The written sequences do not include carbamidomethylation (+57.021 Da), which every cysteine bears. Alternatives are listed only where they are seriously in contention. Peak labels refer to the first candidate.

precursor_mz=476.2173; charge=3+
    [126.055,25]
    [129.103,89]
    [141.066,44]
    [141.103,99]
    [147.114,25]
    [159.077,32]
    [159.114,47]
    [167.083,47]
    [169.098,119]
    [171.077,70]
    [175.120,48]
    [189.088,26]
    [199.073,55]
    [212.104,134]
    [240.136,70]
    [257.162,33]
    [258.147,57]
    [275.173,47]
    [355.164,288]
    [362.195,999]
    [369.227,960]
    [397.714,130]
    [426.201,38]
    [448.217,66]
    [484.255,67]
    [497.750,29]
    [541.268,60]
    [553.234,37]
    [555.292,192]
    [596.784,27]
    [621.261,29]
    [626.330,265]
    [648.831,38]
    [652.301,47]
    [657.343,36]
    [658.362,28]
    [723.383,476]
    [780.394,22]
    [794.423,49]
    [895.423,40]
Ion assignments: y1 +K at 147.114, y2 +Q at 275.173, y4 +M(diox)D at 553.234, y5 +V at 652.301, y6 +K at 780.394, y7 +D at 895.423, y7(2+) at 448.217, y8(2+) +V at 497.750, y9(2+) +S at 541.268, y1-18 at 129.103, y2-18 at 257.162, y2-17 at 258.147, y10-18(2+) at 596.784, b2-18 at 199.073, a2 at 189.088
Sequence: ESESVDKVM(diox)DQK
How sure: 40%
Measured neutral mass: 1425.630 Da

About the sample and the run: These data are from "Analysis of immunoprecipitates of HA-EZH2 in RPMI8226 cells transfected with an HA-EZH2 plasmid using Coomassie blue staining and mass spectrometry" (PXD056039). In terms of species, the sample is from Homo sapiens. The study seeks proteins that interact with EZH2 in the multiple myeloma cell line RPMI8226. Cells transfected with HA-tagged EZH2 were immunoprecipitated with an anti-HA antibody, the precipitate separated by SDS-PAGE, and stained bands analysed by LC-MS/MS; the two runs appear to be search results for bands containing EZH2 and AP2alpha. The sample: strain: RPMI8226; material: myeloma cell line immunoprecipitate; genotype: transfected with HA-EZH2 plasmid; treatment: anti-HA immunoprecipitation (bait HA-EZH2); extract: anti-HA immunoprecipitate, SDS-PAGE gel band, trypsin digest. Proteolysis: trypsin. Which instrument and fragmentation? LTQ Orbitrap and HCD.